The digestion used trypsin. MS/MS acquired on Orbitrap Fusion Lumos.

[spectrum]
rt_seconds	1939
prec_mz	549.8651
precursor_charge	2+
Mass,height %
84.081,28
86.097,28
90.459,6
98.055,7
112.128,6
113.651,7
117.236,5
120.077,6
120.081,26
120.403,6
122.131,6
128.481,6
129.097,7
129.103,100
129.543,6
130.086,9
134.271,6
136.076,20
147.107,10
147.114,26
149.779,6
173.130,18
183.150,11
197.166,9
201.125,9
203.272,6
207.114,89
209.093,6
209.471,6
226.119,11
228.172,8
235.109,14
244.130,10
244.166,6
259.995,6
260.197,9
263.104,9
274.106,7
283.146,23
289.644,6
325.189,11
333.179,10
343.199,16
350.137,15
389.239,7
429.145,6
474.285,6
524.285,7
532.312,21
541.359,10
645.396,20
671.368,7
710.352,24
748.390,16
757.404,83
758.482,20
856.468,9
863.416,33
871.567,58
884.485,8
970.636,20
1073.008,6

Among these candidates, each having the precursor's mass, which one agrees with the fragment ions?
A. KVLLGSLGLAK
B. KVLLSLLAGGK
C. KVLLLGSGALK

C = KVLLLGSGALK. Matching b and y ions: 6 for A, 6 for B and 8 for C.

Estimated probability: 99%
Fragment matches:
* 84.081 = Imm-K-NH3
* 86.097 = Imm-L/I
* 129.103 = y1-H2O
* 130.086 = y1-NH3
* 147.114 = y1
* 228.172 = b2
* 260.197 = y2
* 532.312 = y6
* 541.359 = precursor-NH3++
* 645.396 = y7
* 758.482 = y8
* 871.567 = y9
* 970.636 = y10
Likely interfering peptide: DKVPADWIR/2 at m/z 550.30, with b2 244.130, b3 343.199, y3 474.285, y6 757.404, y7 856.468